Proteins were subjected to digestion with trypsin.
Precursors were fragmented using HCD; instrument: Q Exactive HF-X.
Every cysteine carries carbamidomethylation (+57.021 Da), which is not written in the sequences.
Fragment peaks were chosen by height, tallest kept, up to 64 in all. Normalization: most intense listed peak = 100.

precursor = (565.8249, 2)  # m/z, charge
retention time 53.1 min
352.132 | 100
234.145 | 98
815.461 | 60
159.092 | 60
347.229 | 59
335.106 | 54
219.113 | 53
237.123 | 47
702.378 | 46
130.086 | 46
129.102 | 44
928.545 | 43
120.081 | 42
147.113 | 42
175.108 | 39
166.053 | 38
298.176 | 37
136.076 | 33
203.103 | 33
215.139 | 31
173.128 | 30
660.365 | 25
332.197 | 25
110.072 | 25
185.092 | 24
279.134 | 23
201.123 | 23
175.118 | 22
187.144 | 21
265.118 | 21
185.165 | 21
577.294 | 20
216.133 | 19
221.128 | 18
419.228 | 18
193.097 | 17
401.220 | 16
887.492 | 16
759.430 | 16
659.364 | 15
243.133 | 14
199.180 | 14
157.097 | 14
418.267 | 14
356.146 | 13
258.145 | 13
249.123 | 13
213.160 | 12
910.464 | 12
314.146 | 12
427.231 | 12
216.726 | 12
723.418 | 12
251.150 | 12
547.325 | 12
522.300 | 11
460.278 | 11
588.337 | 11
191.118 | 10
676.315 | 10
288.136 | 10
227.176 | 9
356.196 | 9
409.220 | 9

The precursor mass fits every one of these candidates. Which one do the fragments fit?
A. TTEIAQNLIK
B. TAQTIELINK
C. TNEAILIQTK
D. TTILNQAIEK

Pick D, TTILNQAIEK.

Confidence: high
Explained peaks:
- y1-H2O, 129.10
- y1-NH3, 130.09
- y1, 147.11
- a2, 175.11
- b2-H2O, 185.09
- b2, 203.10
- y2-H2O, 258.15
- b3-H2O, 298.18
- internal NQA, 314.15
- internal LNQA, 427.23
- y4, 460.28
- y5, 588.34
- y6, 702.38
- y7, 815.46
- y8, 928.55